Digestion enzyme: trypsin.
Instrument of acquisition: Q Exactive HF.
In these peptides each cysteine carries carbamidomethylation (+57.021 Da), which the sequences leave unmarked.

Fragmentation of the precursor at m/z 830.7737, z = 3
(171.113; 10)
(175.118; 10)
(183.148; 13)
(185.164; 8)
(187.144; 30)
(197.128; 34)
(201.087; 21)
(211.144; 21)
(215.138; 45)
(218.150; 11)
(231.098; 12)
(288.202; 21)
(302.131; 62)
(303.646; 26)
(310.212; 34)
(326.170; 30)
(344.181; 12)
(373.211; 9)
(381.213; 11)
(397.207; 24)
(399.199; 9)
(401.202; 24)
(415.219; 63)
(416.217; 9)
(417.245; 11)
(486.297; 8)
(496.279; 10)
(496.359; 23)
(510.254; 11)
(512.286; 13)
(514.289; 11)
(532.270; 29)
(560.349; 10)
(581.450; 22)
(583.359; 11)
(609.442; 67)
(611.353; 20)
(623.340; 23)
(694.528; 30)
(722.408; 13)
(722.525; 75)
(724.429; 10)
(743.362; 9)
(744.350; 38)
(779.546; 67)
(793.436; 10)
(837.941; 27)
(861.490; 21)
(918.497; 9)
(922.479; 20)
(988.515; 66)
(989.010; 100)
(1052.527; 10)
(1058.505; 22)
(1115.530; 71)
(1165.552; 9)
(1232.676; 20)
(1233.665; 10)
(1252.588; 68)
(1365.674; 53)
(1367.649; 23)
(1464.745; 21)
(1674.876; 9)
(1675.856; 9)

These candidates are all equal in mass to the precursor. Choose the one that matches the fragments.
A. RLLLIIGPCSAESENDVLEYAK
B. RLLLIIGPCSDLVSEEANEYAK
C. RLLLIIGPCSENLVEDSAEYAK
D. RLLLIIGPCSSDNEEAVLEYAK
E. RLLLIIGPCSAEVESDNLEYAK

It is D, RLLLIIGPCSSDNEEAVLEYAK.

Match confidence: almost certain
Explained peaks: b6 at 722.525, b5 at 609.442, b7 at 779.546, a6 at 694.528, b4 at 496.359, y5 at 623.340, y12 at 1367.649, a5 at 581.450, y8 at 922.479, y6 at 722.408, y3 at 381.213, y4 at 510.254, y2 at 218.150, y7 at 793.436, y10 at 1165.552